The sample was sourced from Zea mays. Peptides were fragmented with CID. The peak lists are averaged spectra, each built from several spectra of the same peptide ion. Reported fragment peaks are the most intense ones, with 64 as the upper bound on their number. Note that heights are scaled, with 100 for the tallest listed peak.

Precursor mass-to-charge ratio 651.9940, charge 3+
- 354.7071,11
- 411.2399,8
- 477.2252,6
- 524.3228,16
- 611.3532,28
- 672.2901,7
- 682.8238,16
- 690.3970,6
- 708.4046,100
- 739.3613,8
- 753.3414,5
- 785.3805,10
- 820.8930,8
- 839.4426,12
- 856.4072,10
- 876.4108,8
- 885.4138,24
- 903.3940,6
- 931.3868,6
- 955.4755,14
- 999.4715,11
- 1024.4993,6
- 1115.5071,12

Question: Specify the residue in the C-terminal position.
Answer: Arginine, R.

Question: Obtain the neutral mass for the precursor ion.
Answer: It is 1952.960 Da, since (m/z − 1.00728) × 3 gives that value.

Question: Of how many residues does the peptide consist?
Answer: Residues: 16.

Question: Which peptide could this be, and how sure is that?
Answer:
#1 ALEYLHEVC[+57.0215]MPSLVHR 0.99

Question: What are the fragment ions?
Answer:
y(6)^2 354.7071
y(3) 411.2399
b(4) 477.2252
y(4) 524.3228
y(5) 611.3532
y(11)^2 682.8238
y(6)-H2O 690.3970
y(6) 708.4046
y(12)^2 739.3613
y(13)^2 820.8930
y(7) 839.4426
b(7) 856.4072
y(14)-H2O^2 876.4108
y(14)^2 885.4138
b(8) 955.4755
y(8) 999.4715
b(9) 1115.5071

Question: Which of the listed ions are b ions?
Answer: b4, b7, b8 and b9.

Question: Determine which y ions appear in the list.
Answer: y3, y4, y5, y6, y7, y8, y11, y12, y13 and y14.

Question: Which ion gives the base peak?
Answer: You are looking at y(6) at m/z 708.4046, which corresponds to the last 6 residues (PSLVHR), charge 1+.

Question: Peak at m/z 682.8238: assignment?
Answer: The peak at m/z 682.8238 is assigned to y(11)^2, which represents the last 11 residues (HEVCMPSLVHR), charge 2+.